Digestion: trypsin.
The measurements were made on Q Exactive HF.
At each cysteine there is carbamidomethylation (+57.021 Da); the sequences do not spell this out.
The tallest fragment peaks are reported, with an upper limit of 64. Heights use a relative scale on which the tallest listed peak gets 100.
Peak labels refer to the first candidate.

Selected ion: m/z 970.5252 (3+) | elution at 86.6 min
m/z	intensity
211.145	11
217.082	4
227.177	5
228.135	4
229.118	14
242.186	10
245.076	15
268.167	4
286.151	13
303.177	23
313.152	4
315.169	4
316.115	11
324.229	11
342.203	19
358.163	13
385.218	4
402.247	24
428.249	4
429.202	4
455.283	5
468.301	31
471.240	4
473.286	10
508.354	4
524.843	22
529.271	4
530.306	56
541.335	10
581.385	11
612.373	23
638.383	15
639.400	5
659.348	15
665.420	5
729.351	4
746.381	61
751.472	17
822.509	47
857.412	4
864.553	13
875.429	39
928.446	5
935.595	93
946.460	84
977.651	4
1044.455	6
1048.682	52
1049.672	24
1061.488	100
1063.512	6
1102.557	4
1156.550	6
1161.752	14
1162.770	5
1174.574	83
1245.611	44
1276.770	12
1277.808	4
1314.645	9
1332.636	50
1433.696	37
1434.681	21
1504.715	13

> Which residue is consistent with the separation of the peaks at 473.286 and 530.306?
Observed difference: 57.020. Matching residue: glycine (G). Residue mass: 57.021.

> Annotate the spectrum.
int(PI) = 211.145, int(ES) = 217.082, int(IL) = 227.177, int(VQ) = 228.135, int(LD) = 229.118, int(LK) = 242.186, int(DE) = 245.076, y2-NH3 = 286.151, y2 = 303.177, int(KN(+0.98)A) = 315.169, int(DEA) = 316.115, int(PIL) = 324.229, int(LLD) = 342.203, int(LDE) = 358.163, y3-NH3 = 385.218, y3 = 402.247, int(LKN(+0.98)A) = 428.249, int(LDEA) = 429.202, b9²⁺ = 468.301, y4 = 473.286, b10²⁺ = 524.843, y5 = 530.306, b5 = 541.335, b11²⁺ = 581.385, b6 = 612.373, y6 = 659.348, int(PILLLD) = 665.420, y7-NH3 = 729.351, y7 = 746.381, b8 = 822.509, y8-H2O = 857.412, y8 = 875.429, y9-H2O = 928.446, b9 = 935.595, y9 = 946.460, y10-NH3 = 1044.455, b10 = 1048.682, y10 = 1061.488, b11 = 1161.752, y11 = 1174.574, y12 = 1245.611, y13 = 1332.636, y14 = 1433.696, y15 = 1504.715

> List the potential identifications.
{"AILKN(+0.98)APILLLDEATSALDAESEGAVQR": 0.95}

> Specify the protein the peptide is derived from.
ATP-binding cassette, subfamily B (SAMN04488557_0839, A0A1I7MZB7, Hyphomicrobium facile), residues 515 to 542.